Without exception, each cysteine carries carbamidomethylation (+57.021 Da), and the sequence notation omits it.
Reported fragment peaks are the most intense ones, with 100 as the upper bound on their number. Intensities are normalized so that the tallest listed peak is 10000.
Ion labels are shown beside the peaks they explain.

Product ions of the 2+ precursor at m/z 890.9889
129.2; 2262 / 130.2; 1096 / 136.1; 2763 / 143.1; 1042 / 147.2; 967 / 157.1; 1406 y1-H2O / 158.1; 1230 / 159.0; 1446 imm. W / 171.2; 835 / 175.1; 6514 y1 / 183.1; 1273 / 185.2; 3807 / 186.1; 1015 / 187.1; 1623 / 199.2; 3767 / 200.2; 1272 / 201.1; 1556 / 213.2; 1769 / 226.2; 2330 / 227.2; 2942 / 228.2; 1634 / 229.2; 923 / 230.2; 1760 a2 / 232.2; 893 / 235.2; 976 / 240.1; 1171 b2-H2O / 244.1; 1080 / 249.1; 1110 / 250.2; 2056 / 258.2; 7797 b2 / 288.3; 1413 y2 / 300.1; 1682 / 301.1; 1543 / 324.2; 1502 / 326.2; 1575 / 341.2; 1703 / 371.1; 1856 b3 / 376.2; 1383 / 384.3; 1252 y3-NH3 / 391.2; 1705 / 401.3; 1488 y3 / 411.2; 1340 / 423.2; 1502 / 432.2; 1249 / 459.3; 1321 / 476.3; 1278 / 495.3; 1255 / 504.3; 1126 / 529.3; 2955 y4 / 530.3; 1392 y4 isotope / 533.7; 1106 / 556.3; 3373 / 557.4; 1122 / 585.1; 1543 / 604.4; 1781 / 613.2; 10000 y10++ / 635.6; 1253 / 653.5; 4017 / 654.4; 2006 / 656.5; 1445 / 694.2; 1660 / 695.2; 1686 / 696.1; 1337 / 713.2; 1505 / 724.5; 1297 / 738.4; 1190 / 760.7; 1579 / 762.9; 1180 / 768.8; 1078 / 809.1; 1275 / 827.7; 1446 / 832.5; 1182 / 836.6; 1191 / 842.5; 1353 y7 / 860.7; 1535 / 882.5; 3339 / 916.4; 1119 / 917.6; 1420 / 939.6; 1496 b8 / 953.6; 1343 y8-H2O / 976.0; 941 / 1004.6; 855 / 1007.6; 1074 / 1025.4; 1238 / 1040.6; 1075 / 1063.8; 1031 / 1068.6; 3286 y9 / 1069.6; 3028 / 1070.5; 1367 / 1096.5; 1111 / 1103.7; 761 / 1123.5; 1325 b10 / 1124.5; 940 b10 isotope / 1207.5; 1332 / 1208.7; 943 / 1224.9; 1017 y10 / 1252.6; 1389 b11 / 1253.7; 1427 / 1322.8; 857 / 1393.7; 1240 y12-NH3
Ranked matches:
  AWIADRPEIAEQLLR (confidence 0.99)
Chemical formula: C80H129N23O23
Monoisotopic mass: 1779.9632 Da
Matched intensity: 31%
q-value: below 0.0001
Organism: Mycolicibacterium smegmatis
Residues the ladder does not order: A1-W2, A4-D5, P7-E8, I9-A10

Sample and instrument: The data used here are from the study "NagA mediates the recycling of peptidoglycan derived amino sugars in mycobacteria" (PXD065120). The material is from Mycolicibacterium smegmatis. Conditions of this sample: material: whole cells; medium: Middlebrook 7H9; time: mid-exponential phase (OD600 0.8); genotype: wild type. Protease: trypsin. Spectra from Orbitrap Fusion. Fragment masses are of low resolution, good to about 0.5 m/z.